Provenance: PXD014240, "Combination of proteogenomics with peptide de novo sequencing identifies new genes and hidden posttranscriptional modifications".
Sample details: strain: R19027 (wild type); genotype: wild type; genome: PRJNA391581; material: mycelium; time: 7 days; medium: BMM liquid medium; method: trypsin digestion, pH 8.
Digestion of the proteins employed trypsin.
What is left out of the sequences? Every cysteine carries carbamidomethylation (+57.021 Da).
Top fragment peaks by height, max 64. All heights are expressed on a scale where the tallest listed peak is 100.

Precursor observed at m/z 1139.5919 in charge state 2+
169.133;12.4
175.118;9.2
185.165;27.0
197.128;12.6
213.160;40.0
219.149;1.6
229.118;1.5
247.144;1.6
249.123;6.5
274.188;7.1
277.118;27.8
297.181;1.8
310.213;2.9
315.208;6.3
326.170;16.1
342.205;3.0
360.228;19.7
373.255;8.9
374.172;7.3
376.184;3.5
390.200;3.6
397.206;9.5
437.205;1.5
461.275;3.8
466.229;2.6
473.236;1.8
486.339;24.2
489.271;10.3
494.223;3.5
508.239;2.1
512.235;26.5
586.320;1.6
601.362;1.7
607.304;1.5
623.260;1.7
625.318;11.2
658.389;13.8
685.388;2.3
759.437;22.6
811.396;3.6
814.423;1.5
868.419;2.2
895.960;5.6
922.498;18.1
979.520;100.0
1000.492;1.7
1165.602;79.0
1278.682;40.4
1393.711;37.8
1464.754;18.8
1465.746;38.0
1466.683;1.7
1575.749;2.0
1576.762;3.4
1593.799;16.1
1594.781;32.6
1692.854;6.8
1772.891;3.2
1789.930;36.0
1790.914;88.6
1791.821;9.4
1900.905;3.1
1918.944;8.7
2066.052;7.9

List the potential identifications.
1. LVFEPVEADLWGYTGDIVVR, 99%

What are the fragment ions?
y1 175.118
y2 274.188
y3 373.255
y4 486.339
y5 601.362
y6 658.389
y7 759.437
y8 922.498
y9 979.520
y10 1165.602
y11 1278.682
y12 1393.711
y13 1464.754
y14 1593.799
y15 1692.854
y16 1789.930
y17 1918.944
b2 213.160
b3 360.228
b4 489.271
b5 586.320
b6 685.388
b7 814.423
b9 1000.492
y14-NH3 1576.762
y16-NH3 1772.891
a2 185.165
a4 461.275
int(PV-CO) 169.133
int(PV) 197.128
int(VF-CO) 219.149
int(VE) 229.118
int(VF) 247.144
int(FE-CO) 249.123
int(FE) 277.118
int(EPV) 326.170
int(FEP) 374.172
int(VFE) 376.184
int(PVEA) 397.206
int(VFEP) 473.236
int(PVEAD) 512.235
int(PVEADL) 625.318

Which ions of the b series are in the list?
b2, b3, b4, b5, b6, b7 and b9.